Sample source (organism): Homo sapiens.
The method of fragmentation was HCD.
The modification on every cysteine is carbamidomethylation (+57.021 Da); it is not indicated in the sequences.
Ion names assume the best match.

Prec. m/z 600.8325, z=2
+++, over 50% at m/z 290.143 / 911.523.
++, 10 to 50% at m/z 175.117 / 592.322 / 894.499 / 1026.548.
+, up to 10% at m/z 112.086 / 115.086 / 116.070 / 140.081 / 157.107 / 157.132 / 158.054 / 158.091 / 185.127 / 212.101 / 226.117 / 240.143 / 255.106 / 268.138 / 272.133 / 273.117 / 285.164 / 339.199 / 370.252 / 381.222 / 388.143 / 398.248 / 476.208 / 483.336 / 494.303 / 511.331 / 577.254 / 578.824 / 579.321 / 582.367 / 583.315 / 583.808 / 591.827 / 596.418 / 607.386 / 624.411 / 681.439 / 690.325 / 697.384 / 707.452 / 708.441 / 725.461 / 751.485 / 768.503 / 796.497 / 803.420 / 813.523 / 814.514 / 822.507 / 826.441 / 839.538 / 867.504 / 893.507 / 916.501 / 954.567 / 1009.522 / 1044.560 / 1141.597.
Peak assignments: {"175.117": "y1", "290.143": "y2", "476.208": "y4", "577.254": "y5", "803.420": "y7", "916.501": "y8", "1044.560": "y9", "285.164": "b2", "398.248": "b3", "511.331": "b4", "624.411": "b5", "725.461": "b6", "796.497": "b7", "911.523": "b8", "1026.548": "b9", "157.107": "y1-H2O", "158.091": "y1-NH3", "272.133": "y2-H2O", "273.117": "y2-NH3", "388.143": "y3-NH3", "268.138": "b2-NH3", "381.222": "b3-NH3", "494.303": "b4-NH3", "607.386": "b5-NH3", "707.452": "b6-H2O", "708.441": "b6-NH3", "893.507": "b8-H2O", "894.499": "b8-NH3", "1009.522": "b9-NH3", "370.252": "a3", "483.336": "a4", "596.418": "a5", "768.503": "a7", "591.827": "p-H2O^2", "592.322": "p-NH3^2", "112.086": "imm R-NH3"}
Peptide call: RQLLLTADDR 99%
Molecular formula: C50H89N17O17 | Theoretical neutral mass: 1199.6622 Da | Share of listed intensity explained: 86% | Backbone bonds with an ion: 9 of 9 | Protein match: Fructose-bisphosphate aldolase A (ALDOA, P04075) | Residues: 60-69 | Protein's organism: Homo sapiens | Residues whose order the peaks leave open: none